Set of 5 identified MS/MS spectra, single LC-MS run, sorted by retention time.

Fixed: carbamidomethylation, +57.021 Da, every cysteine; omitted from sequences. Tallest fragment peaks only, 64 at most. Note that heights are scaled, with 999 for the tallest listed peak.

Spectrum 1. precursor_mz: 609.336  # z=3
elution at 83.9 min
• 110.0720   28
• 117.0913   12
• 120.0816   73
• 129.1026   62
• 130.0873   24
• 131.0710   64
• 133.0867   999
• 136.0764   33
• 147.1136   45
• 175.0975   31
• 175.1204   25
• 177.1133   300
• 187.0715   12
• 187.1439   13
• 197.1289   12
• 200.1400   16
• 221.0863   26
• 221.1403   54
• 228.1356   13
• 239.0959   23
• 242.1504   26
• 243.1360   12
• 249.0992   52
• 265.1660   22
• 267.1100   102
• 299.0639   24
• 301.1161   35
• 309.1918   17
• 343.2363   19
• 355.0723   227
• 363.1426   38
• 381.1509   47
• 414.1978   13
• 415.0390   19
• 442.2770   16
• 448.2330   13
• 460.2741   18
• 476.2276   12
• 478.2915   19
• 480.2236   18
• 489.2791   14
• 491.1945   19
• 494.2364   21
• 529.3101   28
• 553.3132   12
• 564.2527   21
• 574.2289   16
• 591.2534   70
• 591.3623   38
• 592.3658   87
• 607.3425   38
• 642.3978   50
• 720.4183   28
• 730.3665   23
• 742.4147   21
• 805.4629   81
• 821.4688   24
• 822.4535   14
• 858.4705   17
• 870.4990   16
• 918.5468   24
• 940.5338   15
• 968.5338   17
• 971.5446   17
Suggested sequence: RGFVFITFKEEEPVK
Probability: 0.90
Backbone bonds with an ion: 8 of 14; Organism: Homo sapiens; Order not fixed by the main ion series: R1-V4, P13-V14
What each peak is:
• 110.0720   28 "none"
• 117.0913   12 "none"
• 120.0816   73 "imm F"
• 129.1026   62 "y1-H2O"
• 130.0873   24 "y1-NH3"
• 131.0710   64 "none"
• 133.0867   999 "none"
• 136.0764   33 "none"
• 147.1136   45 "y1"
• 175.0975   31 "none"
• 175.1204   25 "none"
• 177.1133   300 "none"
• 187.0715   12 "none"
• 187.1439   13 "none"
• 197.1289   12 "none"
• 200.1400   16 "none"
• 221.0863   26 "none"
• 221.1403   54 "none"
• 228.1356   13 "none"
• 239.0959   23 "none"
• 242.1504   26 "none"
• 243.1360   12 "none"
• 249.0992   52 "none"
• 265.1660   22 "none"
• 267.1100   102 "none"
• 299.0639   24 "none"
• 301.1161   35 "none"
• 309.1918   17 "none"
• 343.2363   19 "y3"
• 355.0723   227 "none"
• 363.1426   38 "none"
• 381.1509   47 "none"
• 414.1978   13 "none"
• 415.0390   19 "none"
• 442.2770   16 "none"
• 448.2330   13 "none"
• 460.2741   18 "b4"
• 476.2276   12 "none"
• 478.2915   19 "none"
• 480.2236   18 "none"
• 489.2791   14 "none"
• 491.1945   19 "none"
• 494.2364   21 "none"
• 529.3101   28 "none"
• 553.3132   12 "none"
• 564.2527   21 "none"
• 574.2289   16 "none"
• 591.2534   70 "none"
• 591.3623   38 "none"
• 592.3658   87 "none"
• 607.3425   38 "b5"
• 642.3978   50 "none"
• 720.4183   28 "b6"
• 730.3665   23 "y6"
• 742.4147   21 "none"
• 805.4629   81 "none"
• 821.4688   24 "b7"
• 822.4535   14 "none"
• 858.4705   17 "y7"
• 870.4990   16 "none"
• 918.5468   24 "none"
• 940.5338   15 "none"
• 968.5338   17 "b8"
• 971.5446   17 "none"
Probable co-eluting peptide: DANLYISGLPR, 2+, precursor 609.83. Ions: y1 at 175.1204; b2 at 187.0715; b3 at 301.1161; b4 at 414.1978; y4 at 442.2770; y5 at 529.3101; y6 at 642.3978; y7 at 805.4629; y8 at 918.5468

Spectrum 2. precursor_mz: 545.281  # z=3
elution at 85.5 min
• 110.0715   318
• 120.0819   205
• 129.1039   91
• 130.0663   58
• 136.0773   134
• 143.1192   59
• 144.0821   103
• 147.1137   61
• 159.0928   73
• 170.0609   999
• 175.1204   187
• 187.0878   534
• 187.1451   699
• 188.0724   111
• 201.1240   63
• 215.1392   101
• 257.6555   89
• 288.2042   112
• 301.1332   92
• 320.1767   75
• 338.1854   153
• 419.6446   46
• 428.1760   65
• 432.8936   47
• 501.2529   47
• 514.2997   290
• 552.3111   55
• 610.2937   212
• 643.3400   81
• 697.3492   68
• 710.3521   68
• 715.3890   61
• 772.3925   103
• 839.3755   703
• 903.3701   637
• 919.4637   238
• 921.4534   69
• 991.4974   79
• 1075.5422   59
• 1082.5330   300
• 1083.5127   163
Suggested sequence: TLSLHYFEEPELR
Probability: 0.99
Backbone bonds with an ion: 9 of 12; Organism: Homo sapiens; Order not fixed by the main ion series: T1-L2, S3-L4, P10-E11
What each peak is:
• 110.0715   318 "imm H"
• 120.0819   205 "imm F"
• 129.1039   91 "none"
• 130.0663   58 "none"
• 136.0773   134 "imm Y"
• 143.1192   59 "none"
• 144.0821   103 "none"
• 147.1137   61 "none"
• 159.0928   73 "none"
• 170.0609   999 "none"
• 175.1204   187 "y1"
• 187.0878   534 "none"
• 187.1451   699 "a2"
• 188.0724   111 "none"
• 201.1240   63 "LS internal"
• 215.1392   101 "b2"
• 257.6555   89 "y4(2+)"
• 288.2042   112 "y2"
• 301.1332   92 "HY internal"
• 320.1767   75 "SLH-H2O internal"
• 338.1854   153 "SLH internal"
• 419.6446   46 "none"
• 428.1760   65 "none"
• 432.8936   47 "none"
• 501.2529   47 "SLHY internal"
• 514.2997   290 "y4"
• 552.3111   55 "b5"
• 610.2937   212 "y9(2+)"
• 643.3400   81 "y5"
• 697.3492   68 "none"
• 710.3521   68 "y11(2+)"
• 715.3890   61 "b6"
• 772.3925   103 "y6"
• 839.3755   703 "none"
• 903.3701   637 "none"
• 919.4637   238 "y7"
• 921.4534   69 "none"
• 991.4974   79 "b8"
• 1075.5422   59 "none"
• 1082.5330   300 "y8"
• 1083.5127   163 "none"

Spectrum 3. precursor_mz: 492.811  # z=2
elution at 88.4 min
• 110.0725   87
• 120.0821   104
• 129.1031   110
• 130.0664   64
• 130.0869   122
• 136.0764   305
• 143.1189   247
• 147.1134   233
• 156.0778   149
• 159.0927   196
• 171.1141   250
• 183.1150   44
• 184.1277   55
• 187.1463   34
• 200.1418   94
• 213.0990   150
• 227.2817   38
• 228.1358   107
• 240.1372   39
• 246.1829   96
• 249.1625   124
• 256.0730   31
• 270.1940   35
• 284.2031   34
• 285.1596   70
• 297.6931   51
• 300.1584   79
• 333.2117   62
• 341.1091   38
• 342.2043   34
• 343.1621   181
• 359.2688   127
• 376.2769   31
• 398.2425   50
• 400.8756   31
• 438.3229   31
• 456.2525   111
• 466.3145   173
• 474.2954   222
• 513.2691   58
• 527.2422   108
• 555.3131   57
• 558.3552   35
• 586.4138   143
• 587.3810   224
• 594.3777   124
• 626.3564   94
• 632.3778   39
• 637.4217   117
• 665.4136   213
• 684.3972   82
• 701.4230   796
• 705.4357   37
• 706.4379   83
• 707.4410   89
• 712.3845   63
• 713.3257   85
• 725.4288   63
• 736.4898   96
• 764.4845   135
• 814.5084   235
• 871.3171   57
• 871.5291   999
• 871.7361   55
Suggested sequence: LGLNDILVK
Probability: 0.99
Backbone bonds with an ion: 8 of 8; Organism: Homo sapiens; Order not fixed by the main ion series: none
What each peak is:
• 110.0725   87 "none"
• 120.0821   104 "none"
• 129.1031   110 "y1-H2O"
• 130.0664   64 "none"
• 130.0869   122 "y1-NH3"
• 136.0764   305 "none"
• 143.1189   247 "a2"
• 147.1134   233 "y1"
• 156.0778   149 "none"
• 159.0927   196 "none"
• 171.1141   250 "b2"
• 183.1150   44 "none"
• 184.1277   55 "none"
• 187.1463   34 "none"
• 200.1418   94 "LN-CO internal"
• 213.0990   150 "none"
• 227.2817   38 "none"
• 228.1358   107 "LN internal"
• 240.1372   39 "none"
• 246.1829   96 "y2"
• 249.1625   124 "none"
• 256.0730   31 "none"
• 270.1940   35 "none"
• 284.2031   34 "none"
• 285.1596   70 "GLN internal"
• 297.6931   51 "none"
• 300.1584   79 "none"
• 333.2117   62 "none"
• 341.1091   38 "none"
• 342.2043   34 "DIL internal"
• 343.1621   181 "LND internal"
• 359.2688   127 "y3"
• 376.2769   31 "none"
• 398.2425   50 "b4"
• 400.8756   31 "none"
• 438.3229   31 "none"
• 456.2525   111 "none"
• 466.3145   173 "none"
• 474.2954   222 "none"
• 513.2691   58 "b5"
• 527.2422   108 "none"
• 555.3131   57 "none"
• 558.3552   35 "none"
• 586.4138   143 "none"
• 587.3810   224 "y5"
• 594.3777   124 "none"
• 626.3564   94 "b6"
• 632.3778   39 "none"
• 637.4217   117 "none"
• 665.4136   213 "none"
• 684.3972   82 "y6-NH3"
• 701.4230   796 "y6"
• 705.4357   37 "none"
• 706.4379   83 "none"
• 707.4410   89 "none"
• 712.3845   63 "none"
• 713.3257   85 "none"
• 725.4288   63 "none"
• 736.4898   96 "none"
• 764.4845   135 "none"
• 814.5084   235 "y7"
• 871.3171   57 "none"
• 871.5291   999 "y8"
• 871.7361   55 "none"

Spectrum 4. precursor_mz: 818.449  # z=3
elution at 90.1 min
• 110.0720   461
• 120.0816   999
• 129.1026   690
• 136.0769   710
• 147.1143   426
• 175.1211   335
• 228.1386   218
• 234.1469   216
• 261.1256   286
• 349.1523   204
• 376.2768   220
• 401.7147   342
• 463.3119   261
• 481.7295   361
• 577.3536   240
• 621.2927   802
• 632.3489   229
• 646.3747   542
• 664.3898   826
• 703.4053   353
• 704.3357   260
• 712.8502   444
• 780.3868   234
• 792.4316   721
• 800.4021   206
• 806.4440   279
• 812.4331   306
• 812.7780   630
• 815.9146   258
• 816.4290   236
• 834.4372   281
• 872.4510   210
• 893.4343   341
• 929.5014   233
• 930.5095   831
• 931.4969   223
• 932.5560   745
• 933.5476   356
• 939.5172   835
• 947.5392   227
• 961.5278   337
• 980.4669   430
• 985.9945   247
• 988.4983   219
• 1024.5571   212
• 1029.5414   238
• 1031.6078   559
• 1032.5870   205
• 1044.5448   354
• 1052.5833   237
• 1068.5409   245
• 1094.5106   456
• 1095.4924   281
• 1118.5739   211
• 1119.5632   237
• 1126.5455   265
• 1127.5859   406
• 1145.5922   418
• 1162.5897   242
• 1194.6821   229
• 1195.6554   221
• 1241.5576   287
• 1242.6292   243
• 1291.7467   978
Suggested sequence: QGPLHGMLINTPYVTKDLLQSK
Probability: 0.90
Backbone bonds with an ion: 9 of 21; Organism: Homo sapiens; Order not fixed by the main ion series: Q1-L8, N10-T11, T15-K16, D17-Q20
What each peak is:
• 110.0720   461 "imm H"
• 120.0816   999 "none"
• 129.1026   690 "y1-H2O"
• 136.0769   710 "imm Y"
• 147.1143   426 "y1"
• 175.1211   335 "none"
• 228.1386   218 "none"
• 234.1469   216 "y2"
• 261.1256   286 "none"
• 349.1523   204 "none"
• 376.2768   220 "none"
• 401.7147   342 "none"
• 463.3119   261 "none"
• 481.7295   361 "none"
• 577.3536   240 "none"
• 621.2927   802 "none"
• 632.3489   229 "none"
• 646.3747   542 "y11(2+)"
• 664.3898   826 "none"
• 703.4053   353 "y6"
• 704.3357   260 "b7-NH3"
• 712.8502   444 "none"
• 780.3868   234 "none"
• 792.4316   721 "none"
• 800.4021   206 "none"
• 806.4440   279 "a8"
• 812.4331   306 "none"
• 812.7780   630 "precursor-NH3(3+)"
• 815.9146   258 "none"
• 816.4290   236 "b8-H2O"
• 834.4372   281 "b8"
• 872.4510   210 "none"
• 893.4343   341 "none"
• 929.5014   233 "b9-H2O"
• 930.5095   831 "b9-NH3"
• 931.4969   223 "none"
• 932.5560   745 "y8"
• 933.5476   356 "none"
• 939.5172   835 "none"
• 947.5392   227 "b9"
• 961.5278   337 "none"
• 980.4669   430 "none"
• 985.9945   247 "none"
• 988.4983   219 "none"
• 1024.5571   212 "none"
• 1029.5414   238 "none"
• 1031.6078   559 "y9"
• 1032.5870   205 "none"
• 1044.5448   354 "b10-NH3"
• 1052.5833   237 "none"
• 1068.5409   245 "none"
• 1094.5106   456 "none"
• 1095.4924   281 "none"
• 1118.5739   211 "none"
• 1119.5632   237 "none"
• 1126.5455   265 "none"
• 1127.5859   406 "none"
• 1145.5922   418 "b11-NH3"
• 1162.5897   242 "none"
• 1194.6821   229 "y10"
• 1195.6554   221 "none"
• 1241.5576   287 "none"
• 1242.6292   243 "b12-NH3"
• 1291.7467   978 "y11"

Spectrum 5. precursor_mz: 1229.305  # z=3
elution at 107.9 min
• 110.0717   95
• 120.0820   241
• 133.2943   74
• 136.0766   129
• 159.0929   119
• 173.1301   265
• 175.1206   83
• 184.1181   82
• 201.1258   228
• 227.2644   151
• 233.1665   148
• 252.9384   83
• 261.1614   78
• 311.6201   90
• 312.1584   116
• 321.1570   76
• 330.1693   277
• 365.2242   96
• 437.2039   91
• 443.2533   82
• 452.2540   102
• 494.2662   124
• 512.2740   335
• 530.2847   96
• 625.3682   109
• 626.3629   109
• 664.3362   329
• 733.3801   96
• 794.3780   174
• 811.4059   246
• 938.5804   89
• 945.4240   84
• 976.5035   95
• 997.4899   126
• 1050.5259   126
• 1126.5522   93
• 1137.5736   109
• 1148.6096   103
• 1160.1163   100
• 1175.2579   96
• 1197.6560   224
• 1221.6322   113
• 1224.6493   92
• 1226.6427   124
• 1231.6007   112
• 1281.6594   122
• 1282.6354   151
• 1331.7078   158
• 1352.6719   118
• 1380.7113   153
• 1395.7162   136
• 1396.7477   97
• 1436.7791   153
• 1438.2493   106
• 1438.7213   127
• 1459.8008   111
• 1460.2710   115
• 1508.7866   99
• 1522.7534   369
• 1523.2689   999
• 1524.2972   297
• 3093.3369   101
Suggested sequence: TVELSIPADPANLDSEAKIIQQAGQVWFPDSAFK
Probability: 0.90
Backbone bonds with an ion: 11 of 33; Organism: Homo sapiens; Order not fixed by the main ion series: T1-V2, I6-D9, P10-Q22, A23-V26, P29-D30, A32-K34
What each peak is:
• 110.0717   95 "none"
• 120.0820   241 "imm F"
• 133.2943   74 "none"
• 136.0766   129 "none"
• 159.0929   119 "imm W"
• 173.1301   265 "a2"
• 175.1206   83 "none"
• 184.1181   82 "none"
• 201.1258   228 "b2"
• 227.2644   151 "none"
• 233.1665   148 "none"
• 252.9384   83 "none"
• 261.1614   78 "none"
• 311.6201   90 "none"
• 312.1584   116 "b3-H2O"
• 321.1570   76 "none"
• 330.1693   277 "b3"
• 365.2242   96 "y3"
• 437.2039   91 "none"
• 443.2533   82 "b4"
• 452.2540   102 "y4"
• 494.2662   124 "none"
• 512.2740   335 "b5-H2O"
• 530.2847   96 "b5"
• 625.3682   109 "b6-H2O"
• 626.3629   109 "none"
• 664.3362   329 "y6"
• 733.3801   96 "none"
• 794.3780   174 "y7-NH3"
• 811.4059   246 "y7"
• 938.5804   89 "none"
• 945.4240   84 "none"
• 976.5035   95 "none"
• 997.4899   126 "y8"
• 1050.5259   126 "none"
• 1126.5522   93 "none"
• 1137.5736   109 "none"
• 1148.6096   103 "none"
• 1160.1163   100 "none"
• 1175.2579   96 "none"
• 1197.6560   224 "none"
• 1221.6322   113 "none"
• 1224.6493   92 "none"
• 1226.6427   124 "none"
• 1231.6007   112 "none"
• 1281.6594   122 "none"
• 1282.6354   151 "none"
• 1331.7078   158 "none"
• 1352.6719   118 "y12"
• 1380.7113   153 "y25(2+)"
• 1395.7162   136 "none"
• 1396.7477   97 "none"
• 1436.7791   153 "none"
• 1438.2493   106 "b27(2+)"
• 1438.7213   127 "none"
• 1459.8008   111 "none"
• 1460.2710   115 "none"
• 1508.7866   99 "none"
• 1522.7534   369 "none"
• 1523.2689   999 "none"
• 1524.2972   297 "none"
• 3093.3369   101 "none"

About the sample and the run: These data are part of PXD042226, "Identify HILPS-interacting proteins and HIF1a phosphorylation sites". Organism(s): Homo sapiens. Sample details: material: RNA pull-down eluate; treatment: bait: biotinylated sense HILPS RNA. Digestion protease: trypsin. Peptides were fragmented with HCD and the spectra were recorded on Q Exactive.